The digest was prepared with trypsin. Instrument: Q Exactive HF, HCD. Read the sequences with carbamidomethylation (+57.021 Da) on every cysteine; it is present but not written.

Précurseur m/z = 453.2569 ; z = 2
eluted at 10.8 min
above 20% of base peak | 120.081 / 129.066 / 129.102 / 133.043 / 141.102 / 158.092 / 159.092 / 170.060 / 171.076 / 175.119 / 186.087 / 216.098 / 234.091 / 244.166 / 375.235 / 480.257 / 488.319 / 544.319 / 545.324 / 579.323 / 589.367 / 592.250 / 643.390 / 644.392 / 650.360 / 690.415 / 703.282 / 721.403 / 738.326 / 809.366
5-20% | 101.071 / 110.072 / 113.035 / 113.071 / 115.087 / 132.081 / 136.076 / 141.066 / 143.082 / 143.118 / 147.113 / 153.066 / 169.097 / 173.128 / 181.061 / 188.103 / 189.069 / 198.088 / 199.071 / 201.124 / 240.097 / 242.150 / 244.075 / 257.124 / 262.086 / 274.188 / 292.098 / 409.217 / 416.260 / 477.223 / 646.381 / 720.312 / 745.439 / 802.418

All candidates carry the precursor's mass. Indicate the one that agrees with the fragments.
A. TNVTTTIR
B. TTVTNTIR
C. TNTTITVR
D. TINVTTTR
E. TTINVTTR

Selected: C, TNTTITVR. Matching the b and y ions to the spectrum gives 3 for A, 1 for B, 7 for C, 1 for D and 1 for E.

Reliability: 0.99
Fragment annotation: 158.092 (y1-NH3), 175.119 (y1), 188.103 (a2), 198.088 (b2-H2O), 199.071 (b2-NH3), 216.098 (b2), 274.188 (y2), 375.235 (y3), 488.319 (y4), 589.367 (y5), 690.415 (y6)